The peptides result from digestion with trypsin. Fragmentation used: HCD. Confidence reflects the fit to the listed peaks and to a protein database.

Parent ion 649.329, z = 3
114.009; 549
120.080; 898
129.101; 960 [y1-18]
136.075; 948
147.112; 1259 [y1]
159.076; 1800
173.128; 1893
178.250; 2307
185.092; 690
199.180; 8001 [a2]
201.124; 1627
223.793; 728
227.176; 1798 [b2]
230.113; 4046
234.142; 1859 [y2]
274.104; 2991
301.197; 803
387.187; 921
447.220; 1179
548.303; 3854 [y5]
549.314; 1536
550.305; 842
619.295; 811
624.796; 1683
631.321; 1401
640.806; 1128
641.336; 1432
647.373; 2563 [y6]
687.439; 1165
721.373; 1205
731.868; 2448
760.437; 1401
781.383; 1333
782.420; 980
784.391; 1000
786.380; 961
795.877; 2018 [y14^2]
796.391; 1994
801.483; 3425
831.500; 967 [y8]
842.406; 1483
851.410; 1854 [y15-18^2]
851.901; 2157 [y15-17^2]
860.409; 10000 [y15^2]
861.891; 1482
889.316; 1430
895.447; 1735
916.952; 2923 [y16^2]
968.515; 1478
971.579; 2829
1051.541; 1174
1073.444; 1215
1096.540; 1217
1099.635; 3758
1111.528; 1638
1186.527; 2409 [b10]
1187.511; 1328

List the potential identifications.
#1 LIEEERDDDALVSNLSK (almost certain, 99%)

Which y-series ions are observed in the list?
y1, y2, y5, y6, y8, y14, y15 and y16.

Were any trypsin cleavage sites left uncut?
Count: 1. Location: after R6.

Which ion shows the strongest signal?
m/z 860.409 is labelled y15^2, which refers to the last 15 residues (EEERDDDALVSNLSK), charge 2+.

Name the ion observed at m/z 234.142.
m/z 234.142 is identified as y2, representing the last 2 residues (SK), charge 1+.